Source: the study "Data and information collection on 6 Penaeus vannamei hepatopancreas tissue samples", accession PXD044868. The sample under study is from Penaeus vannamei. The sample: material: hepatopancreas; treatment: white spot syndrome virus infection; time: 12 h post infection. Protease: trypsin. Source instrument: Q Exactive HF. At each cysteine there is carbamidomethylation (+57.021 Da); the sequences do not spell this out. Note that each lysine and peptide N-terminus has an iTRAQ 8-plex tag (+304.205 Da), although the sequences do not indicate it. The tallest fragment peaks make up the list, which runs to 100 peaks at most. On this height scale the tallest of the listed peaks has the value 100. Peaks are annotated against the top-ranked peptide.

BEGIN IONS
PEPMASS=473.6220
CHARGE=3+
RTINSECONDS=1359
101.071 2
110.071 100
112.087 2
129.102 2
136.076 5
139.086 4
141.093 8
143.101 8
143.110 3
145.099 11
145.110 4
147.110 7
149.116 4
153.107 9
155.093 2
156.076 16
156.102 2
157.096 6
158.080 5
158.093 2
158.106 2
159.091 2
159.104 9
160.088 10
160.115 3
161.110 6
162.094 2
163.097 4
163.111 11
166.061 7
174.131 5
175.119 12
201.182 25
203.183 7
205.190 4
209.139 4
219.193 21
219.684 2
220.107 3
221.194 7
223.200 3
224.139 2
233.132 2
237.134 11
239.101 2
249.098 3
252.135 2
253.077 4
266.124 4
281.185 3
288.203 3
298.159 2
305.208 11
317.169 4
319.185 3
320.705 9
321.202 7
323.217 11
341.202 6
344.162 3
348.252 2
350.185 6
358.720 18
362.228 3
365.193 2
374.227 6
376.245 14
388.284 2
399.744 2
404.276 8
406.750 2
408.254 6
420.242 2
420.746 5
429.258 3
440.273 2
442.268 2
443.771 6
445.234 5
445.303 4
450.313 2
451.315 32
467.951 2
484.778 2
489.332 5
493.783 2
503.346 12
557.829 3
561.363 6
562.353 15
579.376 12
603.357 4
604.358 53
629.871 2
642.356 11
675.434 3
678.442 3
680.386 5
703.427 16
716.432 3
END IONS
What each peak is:
101.07 → imm. Q
110.07 → imm. H
348.25 → a1
358.72 → y3++
365.19 → int. VHQ
376.25 → b1
399.74 → y4-NH3++
408.25 → y4++
420.75 → b5++
451.32 → y1
467.95 → p-NH3+++
484.78 → b6++
489.33 → b2
561.36 → y2-H2O
562.35 → y2-NH3
579.38 → y2
604.36 → b3
675.43 → a4
703.43 → b4
716.43 → y3
Peptide candidates:
1. ALDVHQK [0.99]
PTMs: only the fixed ones
Chemical formula: C49[13C]14H107N17[15N]2O17
Calculated monoisotopic mass: 1417.8503 Da
Precursor mass error: -4.3 ppm
Explained intensity: 41%
Backbone bonds with an ion: 6 of 6
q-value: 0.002